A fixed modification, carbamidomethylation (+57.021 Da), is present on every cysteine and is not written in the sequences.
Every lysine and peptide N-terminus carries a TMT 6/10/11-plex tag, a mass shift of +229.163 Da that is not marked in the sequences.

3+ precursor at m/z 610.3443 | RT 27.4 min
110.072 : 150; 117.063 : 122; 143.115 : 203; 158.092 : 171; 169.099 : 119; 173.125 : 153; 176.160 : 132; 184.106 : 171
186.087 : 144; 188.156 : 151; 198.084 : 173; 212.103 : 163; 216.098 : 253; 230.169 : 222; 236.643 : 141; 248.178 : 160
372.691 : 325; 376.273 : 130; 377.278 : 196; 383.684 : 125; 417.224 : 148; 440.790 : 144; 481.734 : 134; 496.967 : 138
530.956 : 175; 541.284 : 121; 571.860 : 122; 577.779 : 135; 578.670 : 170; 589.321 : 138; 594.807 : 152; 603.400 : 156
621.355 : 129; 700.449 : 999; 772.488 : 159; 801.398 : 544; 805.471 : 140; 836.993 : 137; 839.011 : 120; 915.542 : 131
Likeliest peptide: AGNSQGGLGSAPNIK
Estimated confidence: 90%
Modifications: only the fixed ones
Matched intensity: 36%
Protein: Peptidase_S8 domain-containing protein (HaLaN_05187, A0A699YT20)
Order taken from the database: A1-G7, G9-A11, N13-I14
Fragment ions: [(700.449, "y4"), (801.398, "b7"), (216.098, "int(GSA)"), (230.169, "cleaved tag"), (198.084, "int(GSA-H2O)"), (603.400, "y3"), (915.542, "y7"), (376.273, "y1"), (541.284, "b4-H2O")]

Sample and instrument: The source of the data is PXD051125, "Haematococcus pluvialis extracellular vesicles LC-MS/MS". Recorded for this sample: organism: Haematococcus pluvialis; material: extracellular vesicles from culture medium; treatment: high light (350 µmol/m2/s) and sodium acetate (45 mM) stress; extract: exosome protein extraction kit, tryptic peptides; method: TMT labelling, HPLC fractionation, LC-MS/MS. The protease used was trypsin.